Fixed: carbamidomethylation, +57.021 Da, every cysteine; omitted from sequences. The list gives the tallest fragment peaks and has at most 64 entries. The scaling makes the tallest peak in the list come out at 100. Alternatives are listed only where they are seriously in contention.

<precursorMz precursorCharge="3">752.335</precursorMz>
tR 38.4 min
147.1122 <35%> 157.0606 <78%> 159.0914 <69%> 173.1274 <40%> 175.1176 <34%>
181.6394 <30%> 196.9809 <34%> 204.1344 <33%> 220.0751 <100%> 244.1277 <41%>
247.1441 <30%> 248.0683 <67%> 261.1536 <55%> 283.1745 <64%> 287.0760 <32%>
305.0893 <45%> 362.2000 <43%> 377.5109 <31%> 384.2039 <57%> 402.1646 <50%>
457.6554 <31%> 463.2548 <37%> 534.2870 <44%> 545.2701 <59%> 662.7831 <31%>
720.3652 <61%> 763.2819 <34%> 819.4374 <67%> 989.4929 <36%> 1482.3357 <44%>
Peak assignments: y1 at 147.11; Imm-W at 159.09; a2 at 220.08; y2-NH3 at 244.13; b2 at 248.07; y2 at 261.15; b3-H2O at 287.08; b3 at 305.09; y3 at 362.20; y4 at 463.25; y5 at 534.29; y6 at 720.37; y7 at 819.44
Top hit: CSGPMCTHYTQIVWATTNK [90%]
Calculated monoisotopic mass: 2253.9969 Da
Explained intensity: 49%
Bond coverage: 9 of 18
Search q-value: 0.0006

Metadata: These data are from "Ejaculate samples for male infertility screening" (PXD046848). Derived from Homo sapiens. The sample: material: spermatozoa; clinical group: healthy normozoospermic fertile. Proteolysis was carried out with trypsin. The experiment used Q Exactive HF as its mass spectrometer.